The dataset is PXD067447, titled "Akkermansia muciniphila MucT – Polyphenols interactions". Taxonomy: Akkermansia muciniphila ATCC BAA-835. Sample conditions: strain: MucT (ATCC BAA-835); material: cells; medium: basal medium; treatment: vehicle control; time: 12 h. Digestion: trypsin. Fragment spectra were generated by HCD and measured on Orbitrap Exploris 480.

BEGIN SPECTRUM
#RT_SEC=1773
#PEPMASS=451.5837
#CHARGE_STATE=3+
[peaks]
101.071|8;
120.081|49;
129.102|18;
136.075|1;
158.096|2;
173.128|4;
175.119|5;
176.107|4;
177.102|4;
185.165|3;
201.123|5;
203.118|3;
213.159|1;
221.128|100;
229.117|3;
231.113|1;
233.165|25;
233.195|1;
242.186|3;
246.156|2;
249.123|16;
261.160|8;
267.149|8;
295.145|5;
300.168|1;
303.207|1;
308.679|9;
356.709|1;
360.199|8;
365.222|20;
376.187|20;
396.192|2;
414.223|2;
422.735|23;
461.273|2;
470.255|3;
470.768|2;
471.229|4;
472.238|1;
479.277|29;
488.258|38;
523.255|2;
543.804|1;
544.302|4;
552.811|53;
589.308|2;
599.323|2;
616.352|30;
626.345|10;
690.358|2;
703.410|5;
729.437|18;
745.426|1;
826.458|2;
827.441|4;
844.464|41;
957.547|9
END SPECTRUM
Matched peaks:
- 221.128: a2
- 552.811: y9^2
- 120.081: imm F
- 844.464: y7
- 488.258: y4
- 616.352: y5
- 479.277: y8^2
- 233.165: internal FL-CO
- 422.735: y7^2
- 376.187: internal FLD
- 365.222: y6^2
- 729.437: y6
- 249.123: b2
- 626.345: y10^2
- 957.547: y8
- 308.679: y5^2
- 267.149: internal FF-CO
- 360.199: y3
- 101.071: imm Q
- 261.160: internal FL
- 295.145: internal FF
- 201.123: internal LD-CO
- 175.119: y1
- 544.302: y9-NH3^2
- 471.229: y4-NH3
- 827.441: y7-NH3
- 242.186: internal LK
- 229.117: internal LD
- 414.223: y7-NH3^2
- 599.323: y5-NH3
- 246.156: y2
- 826.458: y7-H2O
- 396.192: b3
- 470.768: y8-NH3^2
- 523.255: internal FFLD
- 356.709: y6-NH3^2
- 231.113: b2-H2O
- 300.168: y5-NH3^2
- 543.804: y9-H2O^2
Call: TFFLDLKQNAR (0.99)
Modified residues: none; Precursor error: +3.3 ppm; Cleavages seen: 10 of 10; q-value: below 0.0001; Species: Akkermansia muciniphila; Neutral mass: 1351.729 Da; Residues the ladder does not order: none